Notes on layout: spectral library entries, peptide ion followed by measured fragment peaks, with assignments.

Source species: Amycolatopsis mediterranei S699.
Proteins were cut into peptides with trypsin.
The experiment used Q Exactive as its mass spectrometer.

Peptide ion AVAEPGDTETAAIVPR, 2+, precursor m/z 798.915
136.075 0.03
143.118 0.18 [a2+]
169.133 0.08
171.112 0.39 [b2+]
173.091 0.03
175.119 0.12 [y1+]
181.097 0.04
197.128 0.08
201.087 0.22
210.025 0.09
225.098 0.11
226.081 0.04
242.149 0.35 [b3+]
243.109 0.29
270.108 0.07 [PGD internal]
272.171 0.19 [y2+]
297.154 0.08
300.154 0.03 [VAE internal]
324.166 0.10
328.150 0.03
342.175 0.20
343.196 0.09 [a4+]
371.193 0.06 [b4+]
371.239 0.17 [y3+]
374.239 0.03
484.320 0.03 [y4+]
516.285 0.08
555.356 0.06 [y5+]
605.319 0.07
613.825 0.13 [y12++]
614.323 0.56
626.396 0.09 [y6+]
629.349 0.09
649.835 0.08
661.350 0.03
667.343 0.03
721.359 0.03
727.442 0.10 [y7+]
728.453 0.13
737.834 0.03
745.844 0.03
746.850 0.31
765.062 0.07
765.389 0.08
790.906 0.10
819.418 0.13
857.474 0.03
928.474 0.04
948.455 0.10
957.522 0.10
958.536 0.15
995.510 0.03
999.527 0.08
1061.543 0.13
1073.554 0.04
1129.556 0.09
1130.582 0.13
1160.594 0.03
1226.641 0.30 [y12+]
1227.639 1.00
1229.625 0.04
1257.665 0.50
1427.706 0.08
1441.702 0.03
Conf.: 0.99

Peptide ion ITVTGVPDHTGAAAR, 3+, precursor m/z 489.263
101.071 0.05
110.071 0.11 [imm. H]
120.081 0.03
128.107 0.03
129.102 0.17
136.075 0.07
142.122 0.18
143.117 0.07
147.112 0.04
152.107 0.05
159.076 0.08 [TG internal]
169.134 0.04
171.112 0.03
173.128 0.27 [TV-CO internal]
175.119 0.10 [y1+]
178.053 0.03
183.112 0.09 [TV-H2O internal]
187.144 0.46 [a2+]
197.128 0.24 [b2-H2O+]
201.123 0.21 [TV internal]
204.134 0.05
213.087 0.03 [PD internal]
215.139 0.28 [b2+]
240.133 0.24 [VTG-H2O internal]
258.144 0.15 [VTG internal]
296.197 0.10 [b3-H2O+]
329.218 0.14
333.177 0.09 [y7-H2O++]
341.181 0.08
342.182 0.21 [y7++]
350.145 0.05 [PDH internal]
357.211 0.03 [VTGV internal]
359.193 0.06 [TVTG internal]
381.691 0.06
390.692 0.03 [y8-H2O++]
399.698 0.06 [y8++]
430.211 0.07
439.217 0.31 [y9-H2O++]
445.251 0.15 [y5+]
448.222 0.87 [y9++]
457.229 0.03
472.254 0.03
497.757 0.06 [y10++]
526.266 0.07 [y11++]
546.298 0.20 [y6+]
567.784 0.04 [y12-H2O++]
576.791 0.19 [y12++]
626.325 0.07 [y13++]
665.334 0.04
676.849 0.04 [y14++]
683.357 0.27 [y7+]
684.351 0.06
698.380 0.03
709.362 0.04
721.326 0.03
762.374 0.04
764.358 0.05
773.443 0.05
798.389 0.09 [y8+]
877.432 0.05 [y9-H2O+]
878.416 0.04 [y9-NH3+]
895.436 1.00 [y9+]
1051.522 0.08 [y11+]
1152.575 0.05 [y12+]
Conf.: 0.99

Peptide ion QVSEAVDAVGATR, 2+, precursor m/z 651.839
101.071 0.08 [a1+]
102.055 0.06 [imm. E]
129.066 0.04 [GA internal]
129.102 0.09
130.086 0.03
138.091 0.02
147.113 0.07
155.118 0.04
175.119 0.10 [y1+]
178.053 0.02
182.128 0.27
183.113 0.33
187.071 0.04 [DA internal]
189.087 0.02 [SE-CO internal]
199.071 0.13 [SE-H2O internal]
200.139 0.68 [a2+]
201.123 0.02
208.238 0.02
208.262 0.04
210.123 0.17 [b2-H2O+]
211.106 0.06 [b2-NH3+]
217.081 0.16 [SE internal]
228.134 0.21 [b2+]
230.076 0.03
260.197 0.06
276.166 0.03 [y2+]
288.118 0.20 [SEA internal]
297.156 0.07 [b3-H2O+]
298.137 0.11 [b3-NH3+]
315.165 0.02 [b3+]
316.115 0.02
387.192 0.03
404.225 0.21 [y4+]
409.174 0.09
426.198 0.05 [b4-H2O+]
427.180 0.13 [b4-NH3+]
480.208 0.04
497.234 0.06 [b5-H2O+]
498.220 0.13 [b5-NH3+]
503.292 0.10 [y5+]
574.329 0.25 [y6+]
601.318 0.05
602.320 0.06
634.329 0.07
634.823 0.02
643.331 0.58
689.357 0.39 [y7+]
690.359 0.44
712.327 0.04
715.404 0.02
788.425 0.21 [y8+]
789.427 0.34
859.464 0.21 [y9+]
860.464 0.38
889.476 0.04
971.498 0.02
988.496 0.05 [y10+]
989.509 0.15
1005.477 0.02
1058.529 0.03
1075.538 0.19 [y11+]
1076.539 1.00
1175.587 0.04
1176.616 0.03
Conf.: 0.99

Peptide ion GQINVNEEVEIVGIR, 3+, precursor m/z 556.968
143.117 0.18
169.060 0.19 [b2-NH3+]
173.128 0.20
175.118 0.43 [y1+]
178.052 0.76
186.086 0.68 [b2+]
201.122 0.22
210.024 0.18
214.118 0.12 [NV internal]
228.133 0.12 [IN internal]
288.201 0.12 [y2+]
345.223 0.83 [y3+]
444.291 1.00 [y4+]
512.282 0.18 [b5+]
686.421 0.98 [y6+]
785.490 0.32 [y7+]
867.376 0.16 [b8-NH3+]
887.407 0.14
914.517 0.14 [y8+]
Conf.: 0.99

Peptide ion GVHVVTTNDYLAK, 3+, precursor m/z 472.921
110.071 0.64 [imm. H]
110.219 0.08
111.044 0.11
120.081 0.41
129.102 1.00 [a2+]
130.086 0.35 [y1-NH3+]
133.085 0.27
136.076 0.69 [imm. Y]
147.113 0.59 [y1+]
154.086 0.10
155.069 0.07
157.133 0.09
159.077 0.07
169.098 0.07
173.128 0.07
175.120 0.11
178.053 0.41
187.108 0.72
201.123 0.07 [y2-NH3+]
208.178 0.43
210.025 0.25
215.104 0.19
218.149 0.68 [y2+]
230.076 0.12 [ND internal]
232.652 0.24
237.134 0.28 [VH internal]
274.169 0.07
276.144 0.10 [b3-H2O+]
279.096 0.10 [DY internal]
283.176 0.08
294.156 0.86 [b3+]
331.233 0.40 [y3+]
350.180 0.14
365.226 0.08 [a4+]
373.205 0.13
392.180 0.08 [DYL internal]
393.137 0.11 [NDY internal]
393.225 0.55 [b4+]
476.262 0.08
492.291 0.32 [b5+]
494.292 0.40 [y4+]
561.330 0.13
575.320 0.10 [b6-H2O+]
576.332 0.23
584.306 0.08
585.304 0.14
594.338 0.08
609.320 0.34 [y5+]
610.322 0.34
706.336 0.10 [y6-NH3+]
707.333 0.21
723.360 0.34 [y6+]
724.368 0.40
731.368 0.09
732.370 0.31
825.427 0.08
Conf.: 0.99